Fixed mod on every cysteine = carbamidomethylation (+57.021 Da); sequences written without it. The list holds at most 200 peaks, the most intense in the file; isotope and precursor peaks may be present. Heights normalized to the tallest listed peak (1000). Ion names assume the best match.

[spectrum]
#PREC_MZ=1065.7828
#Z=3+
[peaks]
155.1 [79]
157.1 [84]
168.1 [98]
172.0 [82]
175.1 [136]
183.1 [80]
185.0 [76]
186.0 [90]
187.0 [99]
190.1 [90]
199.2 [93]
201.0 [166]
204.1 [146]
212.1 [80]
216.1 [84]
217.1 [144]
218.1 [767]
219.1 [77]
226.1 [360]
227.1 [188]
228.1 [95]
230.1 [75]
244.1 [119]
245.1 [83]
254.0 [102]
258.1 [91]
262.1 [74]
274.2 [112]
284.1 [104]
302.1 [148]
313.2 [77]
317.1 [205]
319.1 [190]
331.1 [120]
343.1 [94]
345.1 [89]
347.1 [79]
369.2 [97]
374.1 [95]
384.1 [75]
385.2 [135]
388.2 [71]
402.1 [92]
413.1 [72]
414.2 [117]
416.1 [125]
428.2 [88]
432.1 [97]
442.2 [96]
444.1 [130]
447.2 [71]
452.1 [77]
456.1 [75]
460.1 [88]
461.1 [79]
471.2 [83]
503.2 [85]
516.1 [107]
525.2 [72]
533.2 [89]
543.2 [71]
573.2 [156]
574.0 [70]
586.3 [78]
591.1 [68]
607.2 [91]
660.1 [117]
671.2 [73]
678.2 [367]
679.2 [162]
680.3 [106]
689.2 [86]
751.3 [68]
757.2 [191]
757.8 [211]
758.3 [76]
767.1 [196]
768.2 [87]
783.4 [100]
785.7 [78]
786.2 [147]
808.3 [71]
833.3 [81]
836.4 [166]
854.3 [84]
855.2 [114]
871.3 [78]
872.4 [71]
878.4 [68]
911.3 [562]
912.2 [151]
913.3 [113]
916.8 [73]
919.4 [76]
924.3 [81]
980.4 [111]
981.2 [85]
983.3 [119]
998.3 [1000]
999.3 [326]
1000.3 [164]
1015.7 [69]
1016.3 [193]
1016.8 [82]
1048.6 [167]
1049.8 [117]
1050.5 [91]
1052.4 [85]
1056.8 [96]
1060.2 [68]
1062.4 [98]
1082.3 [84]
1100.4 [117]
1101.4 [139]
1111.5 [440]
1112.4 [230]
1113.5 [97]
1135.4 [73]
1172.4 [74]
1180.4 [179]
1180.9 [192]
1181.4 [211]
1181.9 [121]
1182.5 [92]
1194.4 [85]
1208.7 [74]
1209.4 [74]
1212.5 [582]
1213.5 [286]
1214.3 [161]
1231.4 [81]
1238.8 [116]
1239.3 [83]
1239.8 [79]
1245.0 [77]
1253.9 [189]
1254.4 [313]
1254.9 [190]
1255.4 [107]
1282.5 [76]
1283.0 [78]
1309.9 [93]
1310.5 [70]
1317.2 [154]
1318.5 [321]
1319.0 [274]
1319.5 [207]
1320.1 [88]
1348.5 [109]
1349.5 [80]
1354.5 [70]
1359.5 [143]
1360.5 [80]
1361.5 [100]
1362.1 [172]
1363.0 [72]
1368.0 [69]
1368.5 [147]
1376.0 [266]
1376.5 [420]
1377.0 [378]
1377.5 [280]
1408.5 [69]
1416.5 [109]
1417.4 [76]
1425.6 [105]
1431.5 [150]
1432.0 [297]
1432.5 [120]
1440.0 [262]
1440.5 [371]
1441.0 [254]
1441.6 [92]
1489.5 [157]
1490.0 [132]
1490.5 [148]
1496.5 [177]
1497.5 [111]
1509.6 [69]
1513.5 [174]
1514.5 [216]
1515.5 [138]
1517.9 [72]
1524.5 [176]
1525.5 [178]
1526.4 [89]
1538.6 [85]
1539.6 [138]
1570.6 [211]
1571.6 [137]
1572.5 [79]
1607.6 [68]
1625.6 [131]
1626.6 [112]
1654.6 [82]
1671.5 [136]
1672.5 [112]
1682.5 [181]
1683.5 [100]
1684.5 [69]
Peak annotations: y1 (175.1) | y2 (262.1) | y3 (319.1) | y4 (447.2) | y5 (607.2) | y6^2+ (384.1) | y7 (854.3) | y8 (911.3) | y8^2+ (456.1) | y9 (998.3) | y10 (1111.5) | y11 (1212.5) | y12 (1359.5) | y13 (1416.5) | y14 (1513.5) | y14^2+ (757.2) | y15 (1570.6) | y15^2+ (785.7) | y21^2+ (1100.4) | y22^2+ (1180.4) | y23^2+ (1254.4) | y24^2+ (1318.5) | y25^2+ (1376.5) | y26^2+ (1440.5) | y27^2+ (1489.5) | b2 (218.1) | b3 (317.1) | b6 (689.2) | b11 (1368.5) | b12 (1425.6) | b13 (1524.5) | b14 (1625.6) | y1-H2O (157.1) | y2-H2O (244.1) | y3-NH3 (302.1) | y9-H2O (980.4) | y23-H2O^2+ (1245.0) | b5-NH3 (543.2) | b6-H2O (671.2) | b12-NH3 (1408.5) | b14-H2O (1607.6) | a7 (808.3) | a13 or y14-NH3 (1496.5) | y8 isotope (912.2) | y9-H2O isotope (981.2) | y9 isotope (999.3) | y10 isotope (1112.4) | y11 isotope (1213.5) | y12 isotope (1360.5) | y13 isotope (1417.4) | b13 isotope (1525.5) | y15 isotope (1571.6) | b14 isotope (1626.6)
Shortlist:
1. GCVQDEFCTRDGVTGPGFTLSGSCCQGSR: secure
Formula: C127H199N41O48S4; Calculated monoisotopic mass: 3194.3274 Da; Intensity explained: 38%; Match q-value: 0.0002; Protein: Ly6/PLAUR domain-containing protein 3 (LYPD3, O95274); Neutral mass: 3194.327 Da

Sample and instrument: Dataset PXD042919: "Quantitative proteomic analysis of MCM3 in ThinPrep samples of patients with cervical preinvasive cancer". This one is from Homo sapiens. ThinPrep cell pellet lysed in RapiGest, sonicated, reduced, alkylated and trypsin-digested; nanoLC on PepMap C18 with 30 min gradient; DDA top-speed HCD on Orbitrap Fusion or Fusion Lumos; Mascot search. Sample details: material: cervical cytology cells (ThinPrep liquid-based sample); method: Orbitrap Fusion Lumos, DDA. Digestion was done with trypsin. Fragment tolerance: 0.5 m/z.